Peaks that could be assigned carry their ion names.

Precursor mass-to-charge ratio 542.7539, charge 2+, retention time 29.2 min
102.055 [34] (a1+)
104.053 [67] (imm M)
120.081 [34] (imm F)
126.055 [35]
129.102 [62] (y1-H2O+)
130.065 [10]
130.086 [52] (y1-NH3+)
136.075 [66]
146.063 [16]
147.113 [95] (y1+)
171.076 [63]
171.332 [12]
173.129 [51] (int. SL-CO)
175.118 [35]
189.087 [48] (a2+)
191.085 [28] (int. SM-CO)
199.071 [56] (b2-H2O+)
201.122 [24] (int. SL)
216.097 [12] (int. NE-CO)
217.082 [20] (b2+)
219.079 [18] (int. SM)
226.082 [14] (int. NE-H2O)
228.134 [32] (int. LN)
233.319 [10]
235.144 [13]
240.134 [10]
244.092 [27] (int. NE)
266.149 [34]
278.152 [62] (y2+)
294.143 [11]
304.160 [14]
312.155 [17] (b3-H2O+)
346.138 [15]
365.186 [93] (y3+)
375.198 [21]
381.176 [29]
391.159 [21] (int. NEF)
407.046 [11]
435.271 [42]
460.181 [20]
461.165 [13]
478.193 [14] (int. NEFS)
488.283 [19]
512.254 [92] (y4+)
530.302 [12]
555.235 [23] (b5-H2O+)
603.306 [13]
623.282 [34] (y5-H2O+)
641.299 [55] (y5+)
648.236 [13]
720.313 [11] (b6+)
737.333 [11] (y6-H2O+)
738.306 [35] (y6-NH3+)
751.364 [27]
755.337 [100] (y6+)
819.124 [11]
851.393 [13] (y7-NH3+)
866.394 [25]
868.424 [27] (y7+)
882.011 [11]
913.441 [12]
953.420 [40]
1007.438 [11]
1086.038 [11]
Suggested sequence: ESLNEFSMK
Reliability: 0.99
Modified residues: none
Share of listed intensity explained: 65%

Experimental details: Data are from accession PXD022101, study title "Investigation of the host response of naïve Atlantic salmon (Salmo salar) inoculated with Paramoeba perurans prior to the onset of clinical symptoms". Source organism: Salmo salar. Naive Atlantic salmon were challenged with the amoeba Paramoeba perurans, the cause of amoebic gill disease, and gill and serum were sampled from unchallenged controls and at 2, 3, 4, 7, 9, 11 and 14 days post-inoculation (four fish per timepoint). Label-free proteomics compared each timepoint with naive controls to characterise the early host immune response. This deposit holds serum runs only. Sample details: material: blood serum. The digestion used trypsin. Precursors were fragmented using HCD; instrument: Q Exactive.